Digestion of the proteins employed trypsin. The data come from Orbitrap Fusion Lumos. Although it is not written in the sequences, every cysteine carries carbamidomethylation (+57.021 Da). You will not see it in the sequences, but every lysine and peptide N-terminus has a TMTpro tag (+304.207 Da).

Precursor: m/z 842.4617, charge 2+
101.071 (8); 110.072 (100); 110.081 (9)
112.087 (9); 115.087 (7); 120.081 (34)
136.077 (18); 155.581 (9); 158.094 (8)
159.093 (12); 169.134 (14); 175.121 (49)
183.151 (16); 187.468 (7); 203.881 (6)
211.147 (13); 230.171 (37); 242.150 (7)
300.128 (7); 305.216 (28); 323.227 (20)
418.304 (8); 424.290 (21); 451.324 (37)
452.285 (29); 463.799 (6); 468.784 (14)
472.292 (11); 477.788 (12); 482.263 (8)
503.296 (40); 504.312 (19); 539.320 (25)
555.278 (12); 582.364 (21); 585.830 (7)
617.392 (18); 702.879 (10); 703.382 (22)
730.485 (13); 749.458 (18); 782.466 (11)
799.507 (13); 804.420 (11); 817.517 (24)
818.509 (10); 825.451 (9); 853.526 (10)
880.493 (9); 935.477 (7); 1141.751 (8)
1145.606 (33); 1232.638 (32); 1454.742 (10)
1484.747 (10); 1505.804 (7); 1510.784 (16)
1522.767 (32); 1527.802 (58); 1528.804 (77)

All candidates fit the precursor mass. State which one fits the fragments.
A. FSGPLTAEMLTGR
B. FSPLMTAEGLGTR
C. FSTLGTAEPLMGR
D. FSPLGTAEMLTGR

B.

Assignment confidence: 99%
Ions assigned: 112.087 is immonium R-NH3 | 120.081 is immonium F | 158.094 is y1-NH3 | 175.121 is y1 | 305.216 is whole tag | 424.290 is a1 | 452.285 is b1 | 503.296 is y5 | 539.320 is b2 | 703.382 is y7 | 749.458 is b4 | 804.420 is y8 | 880.493 is b5 | 935.477 is y9 | 1145.606 is y11 | 1232.638 is y12